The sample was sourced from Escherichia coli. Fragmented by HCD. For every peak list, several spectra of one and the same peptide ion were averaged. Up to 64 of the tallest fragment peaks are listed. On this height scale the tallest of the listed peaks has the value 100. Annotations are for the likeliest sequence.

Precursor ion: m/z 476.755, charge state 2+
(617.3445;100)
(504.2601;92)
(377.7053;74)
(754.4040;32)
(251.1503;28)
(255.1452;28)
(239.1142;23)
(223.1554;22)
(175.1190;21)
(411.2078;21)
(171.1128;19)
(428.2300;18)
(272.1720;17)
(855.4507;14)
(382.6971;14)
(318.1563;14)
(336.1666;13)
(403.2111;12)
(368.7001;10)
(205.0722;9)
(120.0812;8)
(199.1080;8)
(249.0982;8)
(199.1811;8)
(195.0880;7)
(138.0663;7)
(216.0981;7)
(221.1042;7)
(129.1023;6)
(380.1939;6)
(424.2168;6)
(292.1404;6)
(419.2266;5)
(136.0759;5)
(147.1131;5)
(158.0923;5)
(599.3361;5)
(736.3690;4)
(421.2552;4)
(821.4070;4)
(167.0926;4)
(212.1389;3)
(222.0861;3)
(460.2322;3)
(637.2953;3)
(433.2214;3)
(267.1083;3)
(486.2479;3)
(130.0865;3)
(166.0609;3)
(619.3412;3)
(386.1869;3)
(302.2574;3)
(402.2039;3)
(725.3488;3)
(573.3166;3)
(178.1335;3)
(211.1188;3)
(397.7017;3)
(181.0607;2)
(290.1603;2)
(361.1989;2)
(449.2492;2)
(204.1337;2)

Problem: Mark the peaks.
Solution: 617.34 = y5, 504.26 = y4, 377.71 = y6 2+, 754.40 = y6, 251.15 = internal-HL, 255.15 = y2-NH3, 239.11 = internal-TH, 223.16 = internal-HL-CO, 175.12 = y1, 171.11 = a2, 428.23 = y7 2+, 272.17 = y2, 855.45 = y7, 318.16 = b3-H2O, 336.17 = b3, 403.21 = y3, 368.70 = y6-H2O 2+, 199.11 = b2, 221.10 = internal-TH-H2O, 419.23 = y7-H2O 2+, 158.09 = y1-NH3, 599.34 = y5-H2O, 421.26 = a4, 486.25 = y4-H2O, 386.19 = y3-NH3, 211.12 = internal-TH-CO, 449.25 = b4

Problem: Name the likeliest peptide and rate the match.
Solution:
1. PTHLTMPR: 0.99

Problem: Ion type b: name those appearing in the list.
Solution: b2, b3 and b4.

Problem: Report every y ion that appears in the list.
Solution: y1, y2, y3, y4, y5, y6 and y7.